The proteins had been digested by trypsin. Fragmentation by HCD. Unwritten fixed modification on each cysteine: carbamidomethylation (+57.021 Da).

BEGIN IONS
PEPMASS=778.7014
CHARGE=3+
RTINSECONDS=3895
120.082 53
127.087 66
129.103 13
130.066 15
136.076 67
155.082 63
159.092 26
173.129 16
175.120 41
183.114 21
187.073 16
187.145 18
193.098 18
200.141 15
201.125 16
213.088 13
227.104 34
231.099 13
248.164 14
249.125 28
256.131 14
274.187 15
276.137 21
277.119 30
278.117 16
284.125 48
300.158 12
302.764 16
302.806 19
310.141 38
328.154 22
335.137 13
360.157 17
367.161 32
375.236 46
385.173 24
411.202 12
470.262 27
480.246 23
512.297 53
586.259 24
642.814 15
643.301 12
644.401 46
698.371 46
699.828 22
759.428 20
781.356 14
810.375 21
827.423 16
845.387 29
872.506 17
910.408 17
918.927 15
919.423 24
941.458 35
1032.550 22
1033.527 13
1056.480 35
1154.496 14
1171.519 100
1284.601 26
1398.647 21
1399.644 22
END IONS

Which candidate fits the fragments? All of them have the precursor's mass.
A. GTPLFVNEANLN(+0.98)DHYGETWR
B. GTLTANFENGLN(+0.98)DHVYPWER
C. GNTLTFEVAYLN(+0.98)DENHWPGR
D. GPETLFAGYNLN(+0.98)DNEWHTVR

Option D. Number of matched b and y ions: 2 for A, 1 for B, 2 for C and 20 for D.

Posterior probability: 0.98
What each peak is:
175.120,y1
274.187,y2
375.236,y3
512.297,y4
698.371,y5
827.423,y6
941.458,y7
1056.480,y8
1171.519,y9
586.259,y9^2
1284.601,y10
642.814,y10^2
1398.647,y11
699.828,y11^2
781.356,y12^2
845.387,y14^2
918.927,y15^2
155.082,b2
284.125,b3
385.173,b4
1154.496,y9-17
910.408,y15-17^2
367.161,b4-18
480.246,b5-18
127.087,a2
256.131,a3
173.129,internal-TV-28
183.114,internal-TV-18
201.125,internal-TV
213.088,internal-ET-18
227.104,internal-PE
231.099,internal-ET
276.137,internal-FAG
278.117,internal-YN
310.141,internal-PET-18
328.154,internal-PET
335.137,internal-GYN
120.082,immonium F
136.076,immonium Y
159.092,immonium W
919.423,y15^2 isotope
1399.644,y11 isotope